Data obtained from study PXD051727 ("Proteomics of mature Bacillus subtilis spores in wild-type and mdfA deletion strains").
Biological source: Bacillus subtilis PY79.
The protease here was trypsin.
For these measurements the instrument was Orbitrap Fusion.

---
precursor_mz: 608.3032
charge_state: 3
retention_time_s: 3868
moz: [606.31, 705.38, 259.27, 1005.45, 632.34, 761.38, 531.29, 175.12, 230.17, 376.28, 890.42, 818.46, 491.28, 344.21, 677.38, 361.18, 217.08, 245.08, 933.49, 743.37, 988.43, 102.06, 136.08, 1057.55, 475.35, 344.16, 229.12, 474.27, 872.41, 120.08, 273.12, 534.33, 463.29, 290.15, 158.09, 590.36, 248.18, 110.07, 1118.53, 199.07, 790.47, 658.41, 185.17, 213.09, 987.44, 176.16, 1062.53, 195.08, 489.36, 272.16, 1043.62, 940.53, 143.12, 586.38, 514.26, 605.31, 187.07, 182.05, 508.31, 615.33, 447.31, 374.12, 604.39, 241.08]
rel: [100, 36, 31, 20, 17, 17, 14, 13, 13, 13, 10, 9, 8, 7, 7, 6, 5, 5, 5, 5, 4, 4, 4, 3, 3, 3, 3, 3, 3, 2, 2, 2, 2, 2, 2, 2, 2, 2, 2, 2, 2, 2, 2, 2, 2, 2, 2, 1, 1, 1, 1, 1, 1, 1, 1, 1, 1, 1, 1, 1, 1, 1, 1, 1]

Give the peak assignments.
| m/z | ion |
|---|---|
| 175.12 | y1 +R |
| 290.15 | y2 +D |
| 361.18 | y3 +A |
| 474.27 | y4 +L |
| 531.29 | y5 +G |
| 632.34 | y6 +T |
| 761.38 | y7 +E |
| 890.42 | y8 +E |
| 1005.45 | y9 +D |
| 1118.53 | y10 +L |
| 344.21 | b1 +(+229.16)-N |
| 491.28 | b2 +F |
| 606.31 | b3 +D |
| 705.38 | b4 +V |
| 818.46 | b5 +L |
| 933.49 | b6 +D |
| 1062.53 | b7 +E |
| 158.09 | y1-NH3 |
| 273.12 | y2-NH3 |
| 344.16 | y3-NH3 |
| 514.26 | y5-NH3 |
| 743.37 | y7-H2O |
| 872.41 | y8-H2O |
| 987.44 | y9-H2O |
| 988.43 | y9-NH3 |
| 463.29 | a2 |
| 677.38 | a4 |
| 790.47 | a5 |
| 187.07 | internal-AD |
| 217.08 | internal-DE-CO |
| 229.12 | internal-LD |
| 245.08 | internal-DE |
| 272.16 | internal-TGL |
| 374.12 | internal-DEE |
| 102.06 | imm. E |
| 120.08 | imm. F |
| 230.17 | whole tag |

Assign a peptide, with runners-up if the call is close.
(+229.16)-NFDVLDEETGLADR, confident, 99%